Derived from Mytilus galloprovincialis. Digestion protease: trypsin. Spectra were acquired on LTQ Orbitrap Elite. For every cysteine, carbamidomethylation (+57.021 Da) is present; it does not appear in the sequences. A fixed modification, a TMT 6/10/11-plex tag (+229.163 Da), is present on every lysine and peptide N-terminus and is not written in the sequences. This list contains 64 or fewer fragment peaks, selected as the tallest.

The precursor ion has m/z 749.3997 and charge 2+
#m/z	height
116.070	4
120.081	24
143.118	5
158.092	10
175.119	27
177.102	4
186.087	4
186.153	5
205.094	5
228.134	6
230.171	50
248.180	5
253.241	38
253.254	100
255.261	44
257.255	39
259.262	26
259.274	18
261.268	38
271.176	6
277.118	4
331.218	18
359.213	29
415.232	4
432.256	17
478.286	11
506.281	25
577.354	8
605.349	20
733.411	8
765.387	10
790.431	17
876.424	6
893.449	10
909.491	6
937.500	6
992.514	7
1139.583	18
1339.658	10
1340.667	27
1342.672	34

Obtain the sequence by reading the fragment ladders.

For precursor m/z 749.3997 and charge 2+: neutral mass 1496.785 Da.

Here is the y series, read from the C-terminus and starting from water plus a proton (19.018):
y1 175.119: +156.101 = R
y(n) 432.256: +257.137 = tentatively R + T, order unknown
y(n) 765.387: +333.131 = tentatively F + W, or M(+15.99) + W, order unknown
y(n) 893.449: +128.062 = Q
y(n) 992.514: +99.065 = V
y(n) 1139.583: +147.069 = F
Subtracting the last y ion from MH+: 358.21 = E with the terminal +229.16

The b-ion series, read from the N-terminus, with a start of 1.007 (one proton):
b1 359.213: +358.206 = E with the terminal +229.16
b2 506.281: +147.068 = F
b3 605.349: +99.068 = V
b4 733.411: +128.062 = Q
b5 790.431: +57.020 = G
b6 937.500: +147.069 = F

From b 937.500, y 432.256 and the neutral mass: 129.04 = E

What the steps support is EFVQGFE<gap 257.137>R; they leave the rest open.

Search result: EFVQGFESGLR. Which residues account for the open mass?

- SGL: calculated 257.138, observed 257.137
The whole peptide comes to 1496.783 Da, against 1496.785 measured.

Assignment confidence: 0.99
Labelled peaks: 175.119 y1 | 432.256 y4 | 765.387 y7 | 893.449 y8 | 992.514 y9 | 1139.583 y10 | 359.213 b1 | 506.281 b2 | 605.349 b3 | 733.411 b4 | 790.431 b5 | 937.500 b6 | 158.092 y1-NH3 | 271.176 y2-NH3 | 415.232 y4-NH3 | 876.424 y8-NH3 | 331.218 a1 | 478.286 a2 | 577.354 a3 | 120.081 Imm-F | 230.171 intact tag